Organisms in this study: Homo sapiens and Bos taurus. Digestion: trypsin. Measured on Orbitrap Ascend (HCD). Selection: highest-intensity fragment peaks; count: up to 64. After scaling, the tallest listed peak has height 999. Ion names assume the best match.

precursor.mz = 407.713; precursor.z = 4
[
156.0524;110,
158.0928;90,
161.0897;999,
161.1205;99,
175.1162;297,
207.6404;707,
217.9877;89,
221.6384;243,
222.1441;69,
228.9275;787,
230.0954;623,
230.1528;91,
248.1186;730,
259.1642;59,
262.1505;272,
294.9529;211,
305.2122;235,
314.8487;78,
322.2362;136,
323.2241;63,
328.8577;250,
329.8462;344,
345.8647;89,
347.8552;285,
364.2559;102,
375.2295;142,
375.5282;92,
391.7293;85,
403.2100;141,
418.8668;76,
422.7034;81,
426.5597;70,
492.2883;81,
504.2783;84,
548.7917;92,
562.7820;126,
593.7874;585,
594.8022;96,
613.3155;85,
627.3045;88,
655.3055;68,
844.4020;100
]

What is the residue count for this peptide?
Length: 12 residues.

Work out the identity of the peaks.
175.1162: y1 | 262.1505: y2 | 375.2295: y3 | 504.2783: y4 | 844.4020: y8 | 422.7034: y8++ | 593.7874: y11++ | 221.6384: b1++ | 562.7820: b8++ | 375.5282: b8+++ | 627.3045: b9++ | 158.0928: y1-NH3 | 403.2100: parent-H2O++++ | 305.2122: whole tag

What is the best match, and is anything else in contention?
#1 (tmtpro)-HGERPGGEELSR (confidence 99%)

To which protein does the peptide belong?
rRNA methyltransferase 1, mitochondrial (MRM1, Q6IN84, Homo sapiens), residues 26 to 37.